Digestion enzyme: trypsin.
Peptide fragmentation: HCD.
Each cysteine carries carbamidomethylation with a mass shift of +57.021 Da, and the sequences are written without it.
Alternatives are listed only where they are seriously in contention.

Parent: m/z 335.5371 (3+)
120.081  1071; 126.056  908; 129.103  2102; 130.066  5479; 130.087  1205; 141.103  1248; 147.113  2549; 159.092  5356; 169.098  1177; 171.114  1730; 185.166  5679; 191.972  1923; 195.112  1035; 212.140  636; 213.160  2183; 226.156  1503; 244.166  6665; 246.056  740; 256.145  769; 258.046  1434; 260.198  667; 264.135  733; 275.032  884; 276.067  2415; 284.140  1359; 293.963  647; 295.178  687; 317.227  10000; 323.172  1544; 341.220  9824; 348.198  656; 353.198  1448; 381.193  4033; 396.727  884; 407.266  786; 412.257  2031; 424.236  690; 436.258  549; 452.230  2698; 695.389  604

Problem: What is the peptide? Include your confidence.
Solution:
  IVPPWAPPK 99%

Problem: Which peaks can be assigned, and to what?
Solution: [(129.103, "y1-H2O"), (130.087, "y1-NH3"), (141.103, "internal AP-CO"), (147.113, "y1"), (159.092, "Imm-W"), (169.098, "internal AP"), (171.114, "y3^2+"), (185.166, "a2"), (195.112, "internal PP"), (213.160, "b2"), (226.156, "y2-H2O"), (244.166, "y2"), (256.145, "internal PW-CO"), (284.140, "internal PW"), (341.220, "y3"), (348.198, "y6^2+"), (381.193, "internal PPW"), (396.727, "y7^2+"), (407.266, "b4"), (412.257, "y4"), (452.230, "internal PPWA"), (695.389, "y6")]

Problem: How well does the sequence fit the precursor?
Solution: +4.0 ppm, based on a calculated m/z of 335.5358.

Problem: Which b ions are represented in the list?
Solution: b2 and b4.

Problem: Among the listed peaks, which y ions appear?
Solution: y1, y2, y3, y4, y6 and y7.

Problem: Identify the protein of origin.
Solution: Large ribosomal subunit protein mL45 (MRPL45, Q9BRJ2), residues 265 to 273.